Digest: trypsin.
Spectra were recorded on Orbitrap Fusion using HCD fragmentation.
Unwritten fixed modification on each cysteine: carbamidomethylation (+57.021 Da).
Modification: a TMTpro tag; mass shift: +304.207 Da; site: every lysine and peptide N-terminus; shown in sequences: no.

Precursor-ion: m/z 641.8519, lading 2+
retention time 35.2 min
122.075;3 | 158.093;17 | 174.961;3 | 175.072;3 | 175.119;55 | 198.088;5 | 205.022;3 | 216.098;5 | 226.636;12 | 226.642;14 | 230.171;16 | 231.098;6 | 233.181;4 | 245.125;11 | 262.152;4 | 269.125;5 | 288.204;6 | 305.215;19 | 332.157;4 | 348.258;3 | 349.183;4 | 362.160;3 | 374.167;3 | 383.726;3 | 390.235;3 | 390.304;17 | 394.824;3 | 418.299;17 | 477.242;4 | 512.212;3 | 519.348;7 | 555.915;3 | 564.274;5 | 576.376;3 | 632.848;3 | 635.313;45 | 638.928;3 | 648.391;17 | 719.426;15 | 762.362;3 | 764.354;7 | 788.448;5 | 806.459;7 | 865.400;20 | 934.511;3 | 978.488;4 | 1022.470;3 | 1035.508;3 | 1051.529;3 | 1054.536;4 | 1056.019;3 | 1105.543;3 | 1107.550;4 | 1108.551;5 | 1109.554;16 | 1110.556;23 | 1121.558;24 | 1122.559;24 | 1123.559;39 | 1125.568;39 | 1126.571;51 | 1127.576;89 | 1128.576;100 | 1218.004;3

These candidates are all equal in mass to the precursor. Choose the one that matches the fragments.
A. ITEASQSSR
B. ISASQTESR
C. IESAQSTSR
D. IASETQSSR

A
Ion types: b and y; matched: 14 for A, 5 for B, 4 for C and 9 for D.

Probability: 99%
Fragment assignments: {"158.093": "y1-NH3", "175.119": "y1", "245.125": "y2-NH3", "262.152": "y2", "305.215": "tag ion", "332.157": "y3-NH3", "349.183": "y3", "374.167": "y7-NH3^2", "390.304": "a1", "418.299": "b1", "477.242": "y4", "519.348": "b2", "564.274": "y5", "632.848": "p-H2O^2", "635.313": "y6", "648.391": "b3", "719.426": "b4", "764.354": "y7", "788.448": "b5-H2O", "806.459": "b5", "865.400": "y8", "934.511": "b6"}